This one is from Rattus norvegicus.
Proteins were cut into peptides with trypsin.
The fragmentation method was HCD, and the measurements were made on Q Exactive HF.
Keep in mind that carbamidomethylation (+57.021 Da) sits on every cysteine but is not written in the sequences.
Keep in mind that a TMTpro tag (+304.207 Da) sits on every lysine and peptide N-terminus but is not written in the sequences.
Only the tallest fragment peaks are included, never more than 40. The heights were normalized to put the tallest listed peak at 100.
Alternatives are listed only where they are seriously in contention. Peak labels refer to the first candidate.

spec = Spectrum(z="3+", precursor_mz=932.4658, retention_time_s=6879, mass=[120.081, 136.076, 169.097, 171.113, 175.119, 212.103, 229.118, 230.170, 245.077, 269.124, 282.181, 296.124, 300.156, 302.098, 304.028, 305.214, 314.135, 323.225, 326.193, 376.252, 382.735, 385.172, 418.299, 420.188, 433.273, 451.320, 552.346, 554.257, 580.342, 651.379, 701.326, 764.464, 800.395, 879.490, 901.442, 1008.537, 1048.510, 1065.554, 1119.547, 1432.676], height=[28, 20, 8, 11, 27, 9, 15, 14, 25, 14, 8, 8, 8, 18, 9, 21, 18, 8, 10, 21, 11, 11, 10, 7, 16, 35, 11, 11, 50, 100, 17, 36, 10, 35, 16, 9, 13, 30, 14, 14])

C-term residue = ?
R, arginine.

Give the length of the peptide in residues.
Peptide length = 23 residues.

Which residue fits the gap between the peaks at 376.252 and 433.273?
Subtraction gives 57.021, which matches the residue mass of glycine (G) (57.021).

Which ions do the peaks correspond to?
y1 +R at 175.119, y4 +YSE at 554.257, y5 +F at 701.326, y6 +V at 800.395, y7 +T at 901.442, y8 +F at 1048.510, y9 +A at 1119.547, y12 +PTD at 1432.676, b1 +A at 376.252, b2 +G at 433.273, b3 +F at 580.342, b4 +A at 651.379, b5 +L at 764.464, b6 +D at 879.490, b7 +E at 1008.537, b8 +G at 1065.554, a3 at 552.346, internal GL at 171.113, internal NP at 212.103, internal LD at 229.118, internal DE at 245.077, internal PTD-H2O at 296.124, internal ALD at 300.156, internal DEG at 302.098, internal PTD at 314.135, internal PTDA at 385.172, imm. F at 120.081, imm. Y at 136.076, tag ion at 305.214

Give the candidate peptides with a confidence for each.
AGFALDEGLANPTDAFTVFYSER
Match probability: 0.99

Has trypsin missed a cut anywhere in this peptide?
No site was missed.

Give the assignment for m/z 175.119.
At m/z 175.119 the ion is y1, which denotes the last residue (R), charge 1+.